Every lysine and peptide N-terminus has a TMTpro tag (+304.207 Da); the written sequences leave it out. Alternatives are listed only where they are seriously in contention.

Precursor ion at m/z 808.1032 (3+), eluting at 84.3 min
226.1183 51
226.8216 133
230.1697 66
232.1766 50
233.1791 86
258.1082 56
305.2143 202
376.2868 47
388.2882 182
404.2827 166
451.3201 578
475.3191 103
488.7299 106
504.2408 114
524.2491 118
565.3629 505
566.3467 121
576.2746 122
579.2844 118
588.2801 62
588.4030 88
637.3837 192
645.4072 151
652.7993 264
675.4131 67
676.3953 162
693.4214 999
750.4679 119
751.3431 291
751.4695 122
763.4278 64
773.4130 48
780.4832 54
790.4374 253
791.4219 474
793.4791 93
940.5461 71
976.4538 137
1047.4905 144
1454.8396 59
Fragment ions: y1 451.3201, y2 566.3467, y3 637.3837, y4 750.4679, b4 751.3431, b6 976.4538, b7 1047.4905, cleaved tag 305.2143
Leading candidate: SEDDPQAQELAALIADK [fairly confident]
Modifications: only the fixed ones | Explained intensity: 26% | Cleavages seen: 7 of 16 | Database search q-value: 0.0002 | Observed mass: 2421.288 Da | Residues the ladder does not order: S1-D4, P5-Q6, Q8-L13

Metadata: The peptides result from digestion with trypsin. The mass spectrometer used for acquisition was Orbitrap Fusion Lumos.